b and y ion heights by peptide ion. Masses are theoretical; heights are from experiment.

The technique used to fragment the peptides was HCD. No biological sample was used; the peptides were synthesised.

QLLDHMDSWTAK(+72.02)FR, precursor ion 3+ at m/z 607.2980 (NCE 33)
175.119 24 y1
242.150 11 b2
297.174 3 y4 2+
322.187 18 y2
347.698 4 y5 2+
355.234 7 b3
522.303 35 y3
593.341 79 y4
607.320 28 b5
694.388 100 y5
789.872 5 y12 2+
880.468 18 y6
967.500 14 y7
1082.526 26 y8
1213.567 15 y9

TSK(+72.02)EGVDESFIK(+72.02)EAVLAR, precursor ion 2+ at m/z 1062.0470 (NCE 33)
175.119 42 y1
246.156 20 y2
359.240 31 y3
389.203 18 b3
458.309 12 y4
518.246 10 b4
529.346 32 y5
658.388 28 y6
858.504 56 y7
971.588 29 y8
1118.657 24 y9
1205.689 45 y10
1334.731 44 y11
1449.758 100 y12
1548.827 8 y13
1605.848 66 y14
1734.891 35 y15

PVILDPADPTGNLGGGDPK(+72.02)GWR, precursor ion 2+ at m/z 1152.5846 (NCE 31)
175.119 12 y1
197.128 83 b2
310.213 71 b3
361.198 4 y2
418.220 10 y3
423.297 22 b4
538.324 100 b5
618.336 1 y4
635.376 1 b6
706.413 10 b7
715.389 79 y5
742.368 13 y14 2+
799.882 3 y15 2+
821.440 34 b8
830.416 2 y6
835.400 1 y16 2+
883.926 30 y17 2+
887.437 4 y7
918.493 1 b9
941.440 11 y18 2+
944.458 8 y8
1001.480 19 y9
1019.541 3 b10
1054.524 1 y20 2+
1065.529 1 b21 2+
1076.562 2 b11
1104.058 1 y21 2+
1114.564 9 y10
1190.605 2 b12
1228.607 7 y11
1285.628 10 y12
1303.689 5 b13
1360.711 1 b14
1386.676 2 y13
1483.729 69 y14
1589.781 5 b17
1598.756 8 y15
1669.793 4 y16
1766.846 41 y17
1881.873 9 y18
1994.957 4 y19

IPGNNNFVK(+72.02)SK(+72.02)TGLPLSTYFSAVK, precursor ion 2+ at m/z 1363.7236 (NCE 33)
147.113 17 y1
211.144 24 b2
246.181 17 y2
404.250 29 y4
496.251 11 b5
551.319 28 y5
714.382 24 y6
757.363 15 b7
815.430 14 y7
856.431 27 b8
902.462 33 y8
1056.547 11 b9
1112.599 100 y10
1282.704 18 y12
1383.752 21 y13
1583.868 14 y14
1670.900 27 y15

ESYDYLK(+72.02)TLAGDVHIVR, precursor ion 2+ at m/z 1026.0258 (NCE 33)
175.119 26 y1
217.082 5 b2
274.187 11 y2
380.145 2 b3
387.271 7 y3
495.172 13 b4
524.330 13 y4
623.399 45 y5
658.235 9 b5
738.426 6 y6
771.320 3 b6
795.447 46 y7
866.484 63 y8
979.568 43 y9
1080.616 100 y10
1280.732 73 y11
1393.816 28 y12
1556.880 7 y13
1664.780 3 b14
1671.906 3 y14

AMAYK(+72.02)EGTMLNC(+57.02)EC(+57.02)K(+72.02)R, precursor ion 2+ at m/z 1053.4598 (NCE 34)
175.119 48 y1
203.085 100 b2
274.122 84 b3
375.235 16 y2
437.185 10 b4
637.301 15 b5
938.382 42 y6

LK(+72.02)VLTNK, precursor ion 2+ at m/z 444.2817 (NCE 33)
147.113 42 y1
261.156 59 y2
314.207 100 b2
362.203 85 y3
387.740 5 y6 2+
413.276 46 b3
475.287 62 y4
526.360 4 b4
574.356 99 y5
774.472 48 y6

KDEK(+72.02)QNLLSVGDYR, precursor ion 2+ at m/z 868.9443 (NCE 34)
175.119 19 y1
244.129 11 b2
338.182 100 y2
373.172 5 b3
453.209 1 y3
510.231 15 y4
573.288 5 b4
609.299 15 y5
696.331 30 y6
701.346 7 b5
809.415 27 y7
815.389 5 b6
922.499 16 y8
928.473 14 b7
1036.542 31 y9
1041.557 8 b8
1128.589 6 b9
1164.601 27 y10
1227.658 3 b10
1364.717 14 y11
1399.706 9 b12
1493.759 9 y12
1608.786 16 y13

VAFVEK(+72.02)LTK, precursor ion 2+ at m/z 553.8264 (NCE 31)
147.113 100 y1
171.113 45 b2
248.160 96 y2
318.181 12 b3
361.245 85 y3
395.239 2 y6 2+
468.774 3 y7 2+
504.292 1 y8 2+
561.361 16 y4
690.403 93 y5
789.472 32 y6
936.540 31 y7
1007.577 22 y8

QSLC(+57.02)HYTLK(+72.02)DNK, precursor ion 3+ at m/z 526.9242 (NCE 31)
131.081 4 y2 2+
147.113 100 y1
216.098 12 b2
261.156 82 y2
288.653 5 y4 2+
313.639 8 b5 2+
329.182 14 b3
345.195 5 y5 2+
376.183 61 y3
395.719 4 y6 2+
545.780 21 y8 2+
576.299 67 y4
626.271 5 b5
689.383 46 y5
790.430 58 y6
953.494 42 y7
1090.553 3 y8
1250.583 2 y9

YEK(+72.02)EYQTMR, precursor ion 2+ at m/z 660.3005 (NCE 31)
175.119 78 y1
293.113 29 b2
306.159 25 y2
349.668 1 y5 2+
407.207 36 y3
457.201 1 b6 2+
493.229 51 b3
514.247 36 y7 2+
535.266 20 y4
578.769 2 y8 2+
622.272 2 b4
698.329 98 y5
827.372 97 y6
1027.488 100 y7
1156.530 29 y8